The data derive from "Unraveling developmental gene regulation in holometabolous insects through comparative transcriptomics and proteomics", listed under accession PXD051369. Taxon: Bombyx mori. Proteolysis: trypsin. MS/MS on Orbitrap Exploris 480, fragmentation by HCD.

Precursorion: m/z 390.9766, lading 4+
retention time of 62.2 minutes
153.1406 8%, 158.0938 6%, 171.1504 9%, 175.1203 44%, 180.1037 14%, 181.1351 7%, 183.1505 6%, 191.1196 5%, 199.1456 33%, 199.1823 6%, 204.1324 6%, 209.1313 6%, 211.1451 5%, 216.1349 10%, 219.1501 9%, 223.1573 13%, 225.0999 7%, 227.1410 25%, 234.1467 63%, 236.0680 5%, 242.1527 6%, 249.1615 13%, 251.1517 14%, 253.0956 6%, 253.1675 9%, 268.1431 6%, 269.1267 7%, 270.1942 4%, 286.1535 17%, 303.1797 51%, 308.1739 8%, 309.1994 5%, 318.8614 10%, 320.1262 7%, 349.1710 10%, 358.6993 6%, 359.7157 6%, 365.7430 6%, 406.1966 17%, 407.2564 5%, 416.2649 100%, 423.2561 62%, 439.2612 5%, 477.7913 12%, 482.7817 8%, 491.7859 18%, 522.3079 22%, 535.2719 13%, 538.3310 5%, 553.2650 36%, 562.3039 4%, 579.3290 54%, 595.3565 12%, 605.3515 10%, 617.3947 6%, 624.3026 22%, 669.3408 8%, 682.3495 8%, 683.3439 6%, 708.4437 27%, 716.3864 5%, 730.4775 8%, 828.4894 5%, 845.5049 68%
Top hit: HLRPLLDHYLQR
Match confidence: firm
Mods: none; Elemental formula: C71H113N23O17; Monoisotopic mass: 1559.8685 Da; Bond coverage: 9 of 11; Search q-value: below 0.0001; Order not fixed by the main ion series: H1-L2, P4-L5
Assignments: 175.1203 [y(1)], 303.1797 [y(2)], 416.2649 [y(3)], 579.3290 [y(4)], 716.3864 [y(5)], 358.6993 [y(5)^2], 251.1517 [b(2)], 407.2564 [b(3)], 204.1324 [b(3)^2], 617.3947 [b(5)], 309.1994 [b(5)^2], 730.4775 [b(6)], 365.7430 [b(6)^2], 845.5049 [b(7)], 423.2561 [b(7)^2], 491.7859 [b(8)^2], 158.0938 [y(1)-17], 286.1535 [y(2)-17], 562.3039 [y(4)-17], 482.7817 [b(8)-18^2], 223.1573 [a(2)], 183.1505 [internal PL-28], 211.1451 [internal PL], 225.0999 [internal DH-28], 242.1527 [internal LQ], 253.0956 [internal DH], 270.1942 [internal LR], 439.2612 [internal PLLD]